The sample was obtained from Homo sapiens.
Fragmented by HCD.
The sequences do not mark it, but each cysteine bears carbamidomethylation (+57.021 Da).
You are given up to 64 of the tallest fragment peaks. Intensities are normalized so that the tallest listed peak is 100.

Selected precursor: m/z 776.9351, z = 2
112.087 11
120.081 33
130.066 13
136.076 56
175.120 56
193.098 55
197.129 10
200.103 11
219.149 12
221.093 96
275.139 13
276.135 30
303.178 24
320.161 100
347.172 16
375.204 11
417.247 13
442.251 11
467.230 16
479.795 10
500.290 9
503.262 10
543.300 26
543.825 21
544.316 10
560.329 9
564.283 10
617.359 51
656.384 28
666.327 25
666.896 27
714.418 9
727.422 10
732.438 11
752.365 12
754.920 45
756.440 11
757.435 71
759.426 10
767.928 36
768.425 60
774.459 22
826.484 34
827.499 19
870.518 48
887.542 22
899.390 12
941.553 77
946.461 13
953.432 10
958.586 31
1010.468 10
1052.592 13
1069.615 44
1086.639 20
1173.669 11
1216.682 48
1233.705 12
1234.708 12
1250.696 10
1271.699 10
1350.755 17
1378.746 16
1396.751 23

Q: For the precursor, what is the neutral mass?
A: 1551.856 Da [(m/z − 1.00728) × 2].

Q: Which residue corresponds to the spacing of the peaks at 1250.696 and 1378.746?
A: The gap amounts to 128.050; the matching residue is glutamine (Q) at residue mass 128.059.

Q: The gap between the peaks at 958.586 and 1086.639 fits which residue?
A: The difference is 128.053, which corresponds to glutamine (Q), residue mass 128.059.

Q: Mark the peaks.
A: immonium R-NH3 = 112.087 | immonium F = 120.081 | immonium Y = 136.076 | y1 = 175.120 | a2 = 193.098 | QA internal = 200.103 | b2 = 221.093 | FQ internal = 276.135 | y2 = 303.178 | b3 = 320.161 | FQA internal = 347.172 | VFQ internal = 375.204 | y3-NH3 = 442.251 | b4 = 467.230 | y8²⁺ = 479.795 | y4-NH3 = 543.300 | y9²⁺ = 543.825 | y4 = 560.329 | y10²⁺ = 617.359 | y5-NH3 = 656.384 | b6 = 666.327 | y11²⁺ = 666.896 | y6-NH3 = 757.435 | precursor-H2O²⁺ = 767.928 | precursor-NH3²⁺ = 768.425 | y6 = 774.459 | y7-NH3 = 870.518 | y7 = 887.542 | y8-NH3 = 941.553 | y8 = 958.586 | y9-NH3 = 1069.615 | y9 = 1086.639 | y10-NH3 = 1216.682 | y10 = 1233.705 | y10 isotope = 1234.708 | b11 = 1250.696 | a12 = 1350.755 | b12 = 1378.746

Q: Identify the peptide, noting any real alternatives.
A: GYVFQAITLTRQR
Reliability: confident
Alternative assignments: nothing close

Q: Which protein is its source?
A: Uroporphyrinogen decarboxylase (UROD, P06132), residues 132 to 144.

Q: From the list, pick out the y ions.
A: y1, y2, y4, y6, y7, y8, y9, y10 and y11.